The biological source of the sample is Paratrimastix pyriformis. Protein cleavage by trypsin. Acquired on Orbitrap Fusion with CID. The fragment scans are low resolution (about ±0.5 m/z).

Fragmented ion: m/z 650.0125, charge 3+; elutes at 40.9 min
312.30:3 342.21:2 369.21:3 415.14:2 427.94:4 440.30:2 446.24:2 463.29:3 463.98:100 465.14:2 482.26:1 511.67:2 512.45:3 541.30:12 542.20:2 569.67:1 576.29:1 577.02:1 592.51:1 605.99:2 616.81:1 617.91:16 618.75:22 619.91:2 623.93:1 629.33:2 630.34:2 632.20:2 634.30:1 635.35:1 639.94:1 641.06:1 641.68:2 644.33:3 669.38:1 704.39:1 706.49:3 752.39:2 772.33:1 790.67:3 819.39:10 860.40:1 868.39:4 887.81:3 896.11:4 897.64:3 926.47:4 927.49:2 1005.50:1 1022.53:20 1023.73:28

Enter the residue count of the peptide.
A total of 17 residues.

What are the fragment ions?
369.21 is y3 +PPR, 541.30 is y5 +TA, 868.39 is y8 +AQQ, 463.29 is y9++ +G, 1022.53 is y10 +P, 926.47 is b7, 463.98 is b7++, 512.45 is b8++ +P, 790.67 is b14++, 542.20 is y5 isotope, 927.49 is b7 isotope

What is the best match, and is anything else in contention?
[+229.1629]-RPAEGADPGAQQTAPPR
Posterior probability: 99%